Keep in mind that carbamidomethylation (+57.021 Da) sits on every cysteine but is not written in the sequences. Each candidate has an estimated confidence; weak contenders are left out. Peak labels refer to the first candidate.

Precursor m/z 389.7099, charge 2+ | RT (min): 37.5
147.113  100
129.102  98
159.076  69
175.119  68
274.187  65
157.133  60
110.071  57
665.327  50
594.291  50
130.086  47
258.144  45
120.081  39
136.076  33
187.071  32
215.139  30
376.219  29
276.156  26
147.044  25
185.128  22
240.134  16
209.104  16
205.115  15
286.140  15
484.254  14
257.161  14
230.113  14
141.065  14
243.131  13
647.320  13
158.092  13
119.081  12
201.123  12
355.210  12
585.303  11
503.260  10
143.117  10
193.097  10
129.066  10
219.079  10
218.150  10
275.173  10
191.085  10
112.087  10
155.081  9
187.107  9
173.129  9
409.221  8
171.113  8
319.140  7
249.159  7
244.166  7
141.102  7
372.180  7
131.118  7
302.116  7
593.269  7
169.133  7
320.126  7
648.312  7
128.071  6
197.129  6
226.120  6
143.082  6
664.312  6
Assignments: 147.113: y1 +K | 275.173: y2 +Q | 376.219: y3 +T | 594.291: y5 +SM | 665.327: y6 +A | 185.128: b2 +LA | 129.102: y1-H2O | 130.086: y1-NH3 | 257.161: y2-H2O | 258.144: y2-NH3 | 647.320: y6-H2O | 157.133: a2 | 244.166: a3 | 302.116: int(SMT-H2O) | 320.126: int(SMT)
Top hit: LASMTQK
Assignment confidence: probable
Also possible: none found
Chemical formula: C32H59N9O11S
Precursor error: -0.3 ppm
Matched intensity: 40%
Cleavages seen: 5 of 6

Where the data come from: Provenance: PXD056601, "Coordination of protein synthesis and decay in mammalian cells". Taxonomy: Mus musculus. FASP digestion (TCEP reduction, iodoacetamide alkylation, trypsin/LysC), C18 StageTip desalting; nanoLC on 50 cm C18 column, 150 min gradient, Orbitrap Exploris 480, data-dependent HCD acquisition, label-free quantification. The enzyme used for digestion was trypsin. Peptides were fragmented with HCD and the spectra were recorded on Orbitrap Exploris 480.